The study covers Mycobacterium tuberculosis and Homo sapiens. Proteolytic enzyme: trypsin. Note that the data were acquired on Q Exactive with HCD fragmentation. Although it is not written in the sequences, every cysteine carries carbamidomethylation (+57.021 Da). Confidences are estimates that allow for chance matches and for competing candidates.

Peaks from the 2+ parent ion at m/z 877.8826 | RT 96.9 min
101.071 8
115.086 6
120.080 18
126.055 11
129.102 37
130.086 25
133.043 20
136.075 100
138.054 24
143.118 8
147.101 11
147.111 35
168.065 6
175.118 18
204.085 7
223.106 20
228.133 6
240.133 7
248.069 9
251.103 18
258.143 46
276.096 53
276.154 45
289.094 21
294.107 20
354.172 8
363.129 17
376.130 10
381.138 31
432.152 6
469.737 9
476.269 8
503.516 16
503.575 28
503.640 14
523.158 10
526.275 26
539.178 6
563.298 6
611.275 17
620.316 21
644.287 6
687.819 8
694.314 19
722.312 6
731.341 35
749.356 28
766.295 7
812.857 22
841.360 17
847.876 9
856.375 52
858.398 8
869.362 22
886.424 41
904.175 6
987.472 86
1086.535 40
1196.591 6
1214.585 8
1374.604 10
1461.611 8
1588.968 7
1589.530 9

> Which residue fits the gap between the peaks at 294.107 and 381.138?
The gap comes to 87.031. The residue that fits is serine (S), residue mass 87.032.

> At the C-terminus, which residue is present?
K (lysine).

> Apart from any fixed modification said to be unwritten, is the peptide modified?
Yes, the following: carbamylation on the N-terminus.

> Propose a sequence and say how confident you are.
[Carbamyl]-SYSCQVTHEGSTVEK
ID confidence: 90%

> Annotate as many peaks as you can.
- 147.111: y1
- 276.154: y2
- 476.269: y4
- 563.298: y5
- 620.316: y6
- 749.356: y7
- 886.424: y8
- 987.472: y9
- 1086.535: y10
- 1214.585: y11
- 1374.604: y12
- 687.819: y12^2
- 731.341: y13^2
- 812.857: y14^2
- 294.107: b2
- 381.138: b3
- 869.362: b7
- 129.102: y1-H2O
- 130.086: y1-NH3
- 258.143: y2-H2O
- 1196.591: y11-H2O
- 722.312: y13-H2O^2
- 276.096: b2-H2O
- 363.129: b3-H2O
- 523.158: b4-H2O
- 1461.611: b13-H2O
- 223.106: internal YS-CO
- 228.133: internal QV
- 248.069: internal SC
- 251.103: internal YS
- 289.094: internal CQ
- 101.071: immonium Q
- 133.043: immonium C(cam)
- 136.075: immonium Y

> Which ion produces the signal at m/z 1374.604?
Peak m/z 1374.604 -> y12: the last 12 residues (CQVTHEGSTVEK), charge 1+.

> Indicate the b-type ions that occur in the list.
b2, b3 and b7.